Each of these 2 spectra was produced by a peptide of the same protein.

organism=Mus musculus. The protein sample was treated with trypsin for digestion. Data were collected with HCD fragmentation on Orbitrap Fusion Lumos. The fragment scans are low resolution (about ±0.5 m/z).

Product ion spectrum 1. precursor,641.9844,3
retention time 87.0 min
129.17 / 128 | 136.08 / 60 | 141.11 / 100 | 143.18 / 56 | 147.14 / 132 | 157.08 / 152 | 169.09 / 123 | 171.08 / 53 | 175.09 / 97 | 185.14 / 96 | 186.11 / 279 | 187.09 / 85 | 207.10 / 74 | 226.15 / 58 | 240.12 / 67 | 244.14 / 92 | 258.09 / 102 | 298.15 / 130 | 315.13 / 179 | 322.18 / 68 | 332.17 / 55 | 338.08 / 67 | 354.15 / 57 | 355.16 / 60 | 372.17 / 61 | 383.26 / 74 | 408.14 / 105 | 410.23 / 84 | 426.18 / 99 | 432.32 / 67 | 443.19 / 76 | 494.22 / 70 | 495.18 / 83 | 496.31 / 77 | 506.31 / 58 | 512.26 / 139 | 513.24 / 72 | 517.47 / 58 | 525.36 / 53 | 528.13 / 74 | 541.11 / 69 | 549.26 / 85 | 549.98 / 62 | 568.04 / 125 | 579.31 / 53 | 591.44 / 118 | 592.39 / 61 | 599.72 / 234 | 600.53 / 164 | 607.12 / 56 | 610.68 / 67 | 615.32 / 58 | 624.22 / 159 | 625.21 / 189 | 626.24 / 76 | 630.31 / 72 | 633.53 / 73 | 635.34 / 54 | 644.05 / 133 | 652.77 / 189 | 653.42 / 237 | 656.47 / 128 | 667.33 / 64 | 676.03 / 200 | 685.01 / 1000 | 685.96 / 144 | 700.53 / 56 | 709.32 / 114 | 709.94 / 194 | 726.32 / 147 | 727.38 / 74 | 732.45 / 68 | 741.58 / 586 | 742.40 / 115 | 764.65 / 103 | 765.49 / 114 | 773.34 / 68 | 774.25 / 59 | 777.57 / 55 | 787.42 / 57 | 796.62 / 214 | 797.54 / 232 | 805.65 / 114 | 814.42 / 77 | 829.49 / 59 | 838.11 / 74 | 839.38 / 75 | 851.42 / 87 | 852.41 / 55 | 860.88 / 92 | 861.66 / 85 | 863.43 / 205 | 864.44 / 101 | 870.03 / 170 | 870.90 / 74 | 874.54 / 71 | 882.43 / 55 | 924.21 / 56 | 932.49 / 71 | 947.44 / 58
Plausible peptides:
  ANEQLGLTSM[Oxidation]HTLW[Trp->Kynurenin]FR - probable
Peak identities:
ion	m/z
y1-H2O+	157.08
y1+	175.09
b2+	186.11
b3+	315.13
y2+	322.18
b4-NH3+	426.18
b4+	443.19
y3-H2O+	494.22
y3-NH3+	495.18
y3+	512.26
y8++	549.26
y9++ or b11++	599.72
y4+	625.21
y4+ isotope	626.24
y10++	656.47
y11++	685.01
b7-NH3+ or y5-NH3+	709.32
b7+ or y5+	726.32
y12++	741.58
y13++	805.65
y6+	863.43
y6+ isotope	864.44
y14++	870.03

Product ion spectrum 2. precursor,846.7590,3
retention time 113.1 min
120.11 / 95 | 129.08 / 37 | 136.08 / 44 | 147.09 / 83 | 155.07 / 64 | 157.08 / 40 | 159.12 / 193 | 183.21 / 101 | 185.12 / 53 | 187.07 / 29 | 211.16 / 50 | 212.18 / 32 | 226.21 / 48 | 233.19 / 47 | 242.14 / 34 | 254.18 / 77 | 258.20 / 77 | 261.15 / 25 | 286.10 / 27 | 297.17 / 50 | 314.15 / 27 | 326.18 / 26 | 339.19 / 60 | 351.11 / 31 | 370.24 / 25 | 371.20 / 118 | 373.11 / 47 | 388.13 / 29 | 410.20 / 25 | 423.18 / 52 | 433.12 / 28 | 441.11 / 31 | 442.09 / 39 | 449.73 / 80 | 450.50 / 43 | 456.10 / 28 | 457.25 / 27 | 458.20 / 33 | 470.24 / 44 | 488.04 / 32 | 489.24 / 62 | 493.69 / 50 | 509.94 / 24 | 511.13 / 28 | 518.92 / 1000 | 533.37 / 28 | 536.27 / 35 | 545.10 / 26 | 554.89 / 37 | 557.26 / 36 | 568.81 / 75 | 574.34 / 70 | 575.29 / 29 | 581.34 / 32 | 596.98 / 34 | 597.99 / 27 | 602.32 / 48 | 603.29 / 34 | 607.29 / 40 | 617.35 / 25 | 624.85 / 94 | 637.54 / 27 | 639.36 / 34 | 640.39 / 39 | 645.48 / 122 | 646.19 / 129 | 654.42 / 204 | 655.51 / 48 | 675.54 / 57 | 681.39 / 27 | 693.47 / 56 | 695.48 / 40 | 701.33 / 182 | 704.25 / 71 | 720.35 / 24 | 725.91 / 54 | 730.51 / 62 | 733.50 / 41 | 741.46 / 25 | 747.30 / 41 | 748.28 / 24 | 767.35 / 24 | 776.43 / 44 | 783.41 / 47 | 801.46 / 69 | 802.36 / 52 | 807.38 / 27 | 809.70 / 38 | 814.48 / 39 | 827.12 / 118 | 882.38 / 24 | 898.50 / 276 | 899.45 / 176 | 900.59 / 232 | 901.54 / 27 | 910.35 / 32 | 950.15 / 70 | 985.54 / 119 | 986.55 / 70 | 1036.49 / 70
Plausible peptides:
  DGDRLW[Trp->Kynurenin]YENPGVFSPAQLTQLK - probable
Peak identities:
ion	m/z
imm. F	120.11
imm. Y	136.08
y1+	147.09
y3-NH3+	371.20
y8++	449.73
y4+	489.24
b13+++	518.92
b5+	557.26
y5+	602.32
b11++	654.42
y6+	730.51
b6+	747.30
b6+ isotope	748.28
y7+	801.46
y8+	898.50
y8+ isotope	899.45
b7+	910.35
y9+	985.54
y9+ isotope	986.55

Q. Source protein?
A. Peroxidasin homolog (Pxdn, Q3UQ28).

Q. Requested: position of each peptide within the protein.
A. ANEQLGLTSMHTLWFR (975-990), DGDRLWYENPGVFSPAQLTQLK (1242-1263).

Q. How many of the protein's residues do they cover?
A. They cover 3% of the protein, 38 of its 1475 residues.